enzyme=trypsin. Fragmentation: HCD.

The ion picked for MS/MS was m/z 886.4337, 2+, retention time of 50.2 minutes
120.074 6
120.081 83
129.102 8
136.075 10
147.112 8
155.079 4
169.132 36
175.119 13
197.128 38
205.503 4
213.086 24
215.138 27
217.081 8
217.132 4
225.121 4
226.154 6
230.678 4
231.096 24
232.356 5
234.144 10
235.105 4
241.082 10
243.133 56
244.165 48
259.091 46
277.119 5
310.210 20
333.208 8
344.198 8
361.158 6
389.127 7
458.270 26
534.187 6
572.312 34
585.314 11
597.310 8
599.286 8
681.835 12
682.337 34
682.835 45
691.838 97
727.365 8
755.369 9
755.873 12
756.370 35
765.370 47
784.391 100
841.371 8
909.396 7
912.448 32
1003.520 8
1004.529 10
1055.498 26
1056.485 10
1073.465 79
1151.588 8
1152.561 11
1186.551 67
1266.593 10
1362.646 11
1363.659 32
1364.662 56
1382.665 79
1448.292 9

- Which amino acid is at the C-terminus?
  R, that is, arginine.

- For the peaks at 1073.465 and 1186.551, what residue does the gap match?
  With a residue mass of 113.084, leucine or isoleucine (L/I) matches the gap of 113.086.

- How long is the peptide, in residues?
  It contains 15 residues.

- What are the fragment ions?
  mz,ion
175.119,y1 +R
458.270,y4 +PSV
572.312,y5 +N
784.391,y7 +PD
1073.465,y9 +C[Carbamidomethyl]Q[Deamidated]
1186.551,y10 +L
1382.665,y12 +PV
691.838,y12^2
765.370,y13^2 +F
243.133,b2 +EL
1364.662,y12-H2O
682.835,y12-H2O^2
756.370,y13-H2O^2
225.121,b2-H2O
215.138,a2
169.132,int. PV-CO
197.128,int. PV
213.086,int. PD
310.210,int. PVL
344.198,int. FPV
599.286,int. PVLC[Carbamidomethyl]Q[Deamidated]
120.081,imm(F)

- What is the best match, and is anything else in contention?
  ELFPVLC[Carbamidomethyl]Q[Deamidated]PDNPSVR - confident, 99%

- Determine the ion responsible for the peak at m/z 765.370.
  Peak m/z 765.370 -> y13^2: the last 13 residues (FPVLCQPDNPSVR), charge 2+.